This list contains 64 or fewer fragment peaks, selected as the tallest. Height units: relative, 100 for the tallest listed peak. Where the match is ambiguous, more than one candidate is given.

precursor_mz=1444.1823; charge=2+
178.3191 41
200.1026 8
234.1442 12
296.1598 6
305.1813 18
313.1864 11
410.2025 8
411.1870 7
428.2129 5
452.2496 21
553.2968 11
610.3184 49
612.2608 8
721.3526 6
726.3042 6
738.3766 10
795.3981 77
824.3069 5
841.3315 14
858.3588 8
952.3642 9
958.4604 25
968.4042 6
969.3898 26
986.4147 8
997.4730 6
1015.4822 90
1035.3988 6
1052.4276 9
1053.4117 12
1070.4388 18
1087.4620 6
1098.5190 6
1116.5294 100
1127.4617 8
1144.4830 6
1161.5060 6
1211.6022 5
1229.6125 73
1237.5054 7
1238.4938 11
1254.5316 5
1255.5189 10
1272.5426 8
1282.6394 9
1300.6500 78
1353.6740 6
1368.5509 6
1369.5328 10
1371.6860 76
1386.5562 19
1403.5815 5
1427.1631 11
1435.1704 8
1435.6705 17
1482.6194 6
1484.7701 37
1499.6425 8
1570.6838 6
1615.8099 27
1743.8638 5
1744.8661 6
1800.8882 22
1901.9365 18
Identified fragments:
b2 200.1026
y2 234.1442
b3-NH3 296.1598
y3 305.1813
b3 313.1864
b4-H2O 410.2025
b4-NH3 411.1870
b4 428.2129
y4 452.2496
y5 553.2968
y6 610.3184
b6-H2O 612.2608
y7-NH3 721.3526
b7-H2O 726.3042
y7 738.3766
y8 795.3981
b8-NH3 841.3315
b8 858.3588
y9 958.4604
b9-H2O 968.4042
b9-NH3 969.3898
b9 986.4147
y10-H2O 997.4730
y10 1015.4822
b10-NH3 1070.4388
b10 1087.4620
y11-H2O 1098.5190
y11 1116.5294
b11-NH3 1127.4617
b11 1144.4830
y12-H2O 1211.6022
y12 1229.6125
b12-H2O 1254.5316
b12-NH3 1255.5189
b12 1272.5426
y13-H2O 1282.6394
y13 1300.6500
y14-H2O 1353.6740
y14 1371.6860
b13-NH3 1386.5562
b13 1403.5815
precursor-H2O 2+ 1435.1704
precursor-NH3 2+ 1435.6705
y15 1484.7701
b14-NH3 1499.6425
b15-NH3 1570.6838
y16 1615.8099
y17 1743.8638
y17 13C 1744.8661
y18 1800.8882
y19 1901.9365
Peptide: QAIDSDNNQTGQMLAALTGYGQGTFASK
How sure: very high
Could also be: nothing close
Modified residues: none; Monoisotopic mass: 2886.3454 Da; Intensity explained: 88%; Backbone bonds with an ion: 22 of 27; Measured neutral mass: 2886.350 Da; Residues the ladder does not order: Q1-A2, S5-N8, S27-K28

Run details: The sample: organism: Homo sapiens; method: Orbitrap Fusion Lumos, trypsin digest, EThcD. Protease: trypsin. The fragments were produced by HCD.